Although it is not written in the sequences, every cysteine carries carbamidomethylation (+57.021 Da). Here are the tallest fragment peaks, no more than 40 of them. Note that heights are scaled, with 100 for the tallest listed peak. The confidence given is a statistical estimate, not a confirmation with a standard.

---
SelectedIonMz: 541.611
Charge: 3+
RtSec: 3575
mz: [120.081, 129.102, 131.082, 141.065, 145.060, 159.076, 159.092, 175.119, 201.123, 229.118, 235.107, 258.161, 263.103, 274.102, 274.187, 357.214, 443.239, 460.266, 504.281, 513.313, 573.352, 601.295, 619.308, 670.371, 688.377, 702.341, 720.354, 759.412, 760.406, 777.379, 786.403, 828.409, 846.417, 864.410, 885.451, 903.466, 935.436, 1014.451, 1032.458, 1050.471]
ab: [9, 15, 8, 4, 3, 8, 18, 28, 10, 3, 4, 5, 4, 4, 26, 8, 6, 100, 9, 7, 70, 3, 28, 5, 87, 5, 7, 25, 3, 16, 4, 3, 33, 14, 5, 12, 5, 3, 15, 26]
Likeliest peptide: KLDFDTGSADLWVR, probability 99%
PTMs: none
Molecular formula: C73H111N19O23
Calculated monoisotopic mass: 1621.8100 Da
Backbone bonds with an ion: 11 of 13
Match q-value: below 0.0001
Protein: Peptidase A1 domain-containing protein (SMACR_07843, A0A8S8ZLD4)
Protein's organism: Sordaria macrospora
Measured neutral mass: 1621.811 Da
Cleavage: one end was not made by the enzyme
Order not fixed by the main ion series: K1-D3
Fragment matches: 120.08 -> Imm-F, 131.08 -> int(TG-CO), 141.07 -> int(TG-H2O), 145.06 -> int(GS), 159.08 -> int(TG), 159.09 -> Imm-W, 175.12 -> y1, 201.12 -> int(LD-CO), 229.12 -> int(LD), 235.11 -> int(DF-CO), 263.10 -> int(DF), 274.10 -> int(DTG), 274.19 -> y2, 357.21 -> b3, 443.24 -> y3-NH3, 460.27 -> y3, 504.28 -> b4, 573.35 -> y4, 601.30 -> b5-H2O, 619.31 -> b5, 670.37 -> y5-H2O, 688.38 -> y5, 702.34 -> b6-H2O, 720.35 -> b6, 759.41 -> y6, 777.38 -> b7, 864.41 -> b8, 885.45 -> y8-H2O, 903.47 -> y8, 1032.46 -> b10-H2O, 1050.47 -> b10

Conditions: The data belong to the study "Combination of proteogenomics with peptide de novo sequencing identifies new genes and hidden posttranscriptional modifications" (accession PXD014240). Species: Sordaria macrospora. Recorded for this sample: strain: R19027 (wild type); genotype: wild type; genome: PRJNA391581; material: mycelium; time: 7 days; medium: BMM liquid medium; method: trypsin digestion, pH 8. Protease for the digest: trypsin.